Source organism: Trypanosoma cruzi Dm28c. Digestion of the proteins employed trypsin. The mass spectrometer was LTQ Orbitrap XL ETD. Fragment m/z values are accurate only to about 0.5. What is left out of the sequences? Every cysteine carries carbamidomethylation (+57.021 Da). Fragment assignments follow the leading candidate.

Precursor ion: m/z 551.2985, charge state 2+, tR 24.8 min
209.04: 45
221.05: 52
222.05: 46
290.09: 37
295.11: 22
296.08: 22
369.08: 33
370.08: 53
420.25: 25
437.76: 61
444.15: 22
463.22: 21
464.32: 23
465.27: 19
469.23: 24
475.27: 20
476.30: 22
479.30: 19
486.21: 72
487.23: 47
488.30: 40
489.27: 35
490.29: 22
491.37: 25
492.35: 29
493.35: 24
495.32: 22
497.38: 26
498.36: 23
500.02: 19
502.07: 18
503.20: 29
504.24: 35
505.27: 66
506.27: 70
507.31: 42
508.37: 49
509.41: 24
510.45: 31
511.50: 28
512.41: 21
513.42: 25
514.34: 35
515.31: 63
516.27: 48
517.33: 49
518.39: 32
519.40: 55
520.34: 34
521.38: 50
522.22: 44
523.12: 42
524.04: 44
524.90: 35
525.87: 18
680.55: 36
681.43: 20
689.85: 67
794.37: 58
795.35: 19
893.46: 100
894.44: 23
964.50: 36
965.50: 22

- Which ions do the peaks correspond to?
  y4 420.25
y5 519.40
y8 794.37
y9 893.46
y10 964.50
b2 209.04
b3-H2O 290.09
y8 iso1 795.35
y9 iso1 894.44
y10 iso1 965.50

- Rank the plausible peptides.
  HAVSTSVSVSK
Confidence: 0.99

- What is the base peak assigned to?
  The signal at m/z 893.46 is annotated y9: the last 9 residues (VSTSVSVSK), charge 1+.

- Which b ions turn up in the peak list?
  b2.

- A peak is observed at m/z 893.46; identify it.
  The signal at m/z 893.46 is annotated y9: the last 9 residues (VSTSVSVSK), charge 1+.

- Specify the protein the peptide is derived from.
  Nicalin (TCDM_01274, V5BPU6), residues 524 to 534.